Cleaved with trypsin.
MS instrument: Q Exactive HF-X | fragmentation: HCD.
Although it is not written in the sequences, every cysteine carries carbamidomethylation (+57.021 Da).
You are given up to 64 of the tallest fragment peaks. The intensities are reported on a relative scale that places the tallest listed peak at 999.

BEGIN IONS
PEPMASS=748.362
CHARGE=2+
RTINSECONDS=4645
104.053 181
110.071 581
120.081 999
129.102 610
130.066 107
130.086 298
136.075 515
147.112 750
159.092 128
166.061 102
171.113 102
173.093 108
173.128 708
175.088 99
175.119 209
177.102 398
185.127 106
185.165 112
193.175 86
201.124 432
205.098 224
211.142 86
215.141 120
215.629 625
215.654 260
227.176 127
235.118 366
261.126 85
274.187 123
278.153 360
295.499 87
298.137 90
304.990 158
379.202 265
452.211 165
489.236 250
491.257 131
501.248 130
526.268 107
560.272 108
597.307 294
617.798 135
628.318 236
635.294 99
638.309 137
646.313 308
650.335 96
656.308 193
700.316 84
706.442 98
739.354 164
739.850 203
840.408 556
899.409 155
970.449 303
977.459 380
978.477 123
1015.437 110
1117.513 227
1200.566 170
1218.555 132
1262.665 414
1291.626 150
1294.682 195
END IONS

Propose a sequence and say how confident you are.
1. GFGSGLHGWAFTMK - 0.99

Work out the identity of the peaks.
[(147.112, "y1"), (278.153, "y2"), (379.202, "y3"), (526.268, "y4"), (597.307, "y5"), (840.408, "y7"), (977.459, "y8"), (489.236, "y8++"), (617.798, "y11++"), (1291.626, "y12"), (646.313, "y12++"), (205.098, "b2"), (656.308, "b7"), (899.409, "b9"), (970.449, "b10"), (1117.513, "b11"), (1218.555, "b12"), (129.102, "y1-H2O"), (130.086, "y1-NH3"), (261.126, "y2-NH3"), (501.248, "b6-H2O"), (638.309, "b7-H2O"), (1200.566, "b12-H2O"), (177.102, "a2"), (628.318, "a7"), (739.354, "precursor-H2O++"), (739.850, "precursor-NH3++"), (171.113, "internal-GL"), (104.053, "Imm-M"), (110.071, "Imm-H"), (120.081, "Imm-F"), (159.092, "Imm-W")]

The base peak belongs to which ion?
You are looking at Imm-F at m/z 120.081, which corresponds to the immonium ion of phenylalanine.

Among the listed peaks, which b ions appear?
b2, b7, b9, b10, b11 and b12.

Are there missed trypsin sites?
Zero.